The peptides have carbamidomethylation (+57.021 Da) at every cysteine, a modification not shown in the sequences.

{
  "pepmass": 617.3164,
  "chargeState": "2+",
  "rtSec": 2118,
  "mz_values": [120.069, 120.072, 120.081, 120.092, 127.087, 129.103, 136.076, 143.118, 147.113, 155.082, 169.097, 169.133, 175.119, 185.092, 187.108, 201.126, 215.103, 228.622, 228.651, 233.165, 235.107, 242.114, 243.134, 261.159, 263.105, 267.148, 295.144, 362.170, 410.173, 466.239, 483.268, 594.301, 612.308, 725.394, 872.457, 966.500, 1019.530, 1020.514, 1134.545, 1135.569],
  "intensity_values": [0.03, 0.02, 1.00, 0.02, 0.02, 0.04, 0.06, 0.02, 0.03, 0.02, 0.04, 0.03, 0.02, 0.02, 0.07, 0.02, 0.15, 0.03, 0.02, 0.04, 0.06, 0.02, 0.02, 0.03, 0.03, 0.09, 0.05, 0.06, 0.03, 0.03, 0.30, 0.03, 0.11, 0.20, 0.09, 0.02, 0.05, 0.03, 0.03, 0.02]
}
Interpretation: VDFFLEPGGPR
Chance of being right: 99%
PTMs: none
Formula: C58H84N14O16
Calculated mass: 1232.6190 Da
Precursor error: -0.6 ppm
Matched intensity: 82%
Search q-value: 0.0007
Precursor neutral mass: 1232.618 Da
Residues whose order the peaks leave open: P7-P10
Peak identities: 120.081 is imm. F, 127.087 is int(PG-CO), 155.082 is int(PG), 175.119 is y1, 187.108 is a2, 215.103 is b2, 233.165 is int(FL-CO), 243.134 is int(LE), 261.159 is int(FL), 267.148 is int(FF-CO), 295.144 is int(FF), 362.170 is b3, 410.173 is int(DFF), 466.239 is y5-NH3, 483.268 is y5, 594.301 is y6-H2O, 612.308 is y6, 725.394 is y7, 872.457 is y8, 1019.530 is y9, 1134.545 is y10

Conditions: Protease used: trypsin. MS/MS on Q Exactive HF, fragmentation by HCD.